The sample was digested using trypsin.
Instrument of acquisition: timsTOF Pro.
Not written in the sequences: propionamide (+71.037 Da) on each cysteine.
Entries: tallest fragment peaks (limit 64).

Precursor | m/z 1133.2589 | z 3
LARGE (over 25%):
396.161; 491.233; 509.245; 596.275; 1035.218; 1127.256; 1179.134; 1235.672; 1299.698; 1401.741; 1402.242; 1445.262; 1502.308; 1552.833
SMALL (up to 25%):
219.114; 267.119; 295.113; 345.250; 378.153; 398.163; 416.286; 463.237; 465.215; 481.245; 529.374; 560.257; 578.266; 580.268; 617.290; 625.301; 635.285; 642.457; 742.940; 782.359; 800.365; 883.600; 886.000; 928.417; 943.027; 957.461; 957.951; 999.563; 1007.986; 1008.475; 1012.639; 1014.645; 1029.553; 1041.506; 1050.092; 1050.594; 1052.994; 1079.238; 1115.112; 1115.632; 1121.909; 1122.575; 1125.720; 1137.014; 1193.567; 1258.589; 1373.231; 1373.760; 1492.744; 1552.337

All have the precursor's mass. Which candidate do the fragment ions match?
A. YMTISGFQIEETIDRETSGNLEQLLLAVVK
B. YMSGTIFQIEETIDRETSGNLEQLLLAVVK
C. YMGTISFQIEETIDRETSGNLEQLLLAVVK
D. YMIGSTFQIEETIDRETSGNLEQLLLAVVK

Answer: A (YMTISGFQIEETIDRETSGNLEQLLLAVVK).

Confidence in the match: secure
Matched peaks: a2 (267.12), b2 (295.11), y3 (345.25), b3-H2O (378.15), b3 (396.16), y4 (416.29), a4 (481.25), b4-H2O (491.23), b4 (509.25), y5 (529.37), b5-H2O (578.27), b5 (596.28), b6-H2O (635.29), y6 (642.46), y14++ (742.94), b7-H2O (782.36), b7 (800.37), y8 (883.60), b8 (928.42), y17++ (943.03), b16++ (957.46), y18++ (999.56), b17++ (1007.99), y9 (1012.64), y28+++ (1035.22), b9 (1041.51), y19++ (1050.09), y19++ isotope (1050.59), y10 (1125.72), parent-H2O+++ (1127.26), b20++ (1137.01), y21++ (1179.13), b21++ (1193.57), y22++ (1235.67), y23++ (1299.70), y24++ (1373.23), y25++ (1401.74), y25++ isotope (1402.24), y26++ (1445.26), y28++ (1552.34), y28++ isotope (1552.83)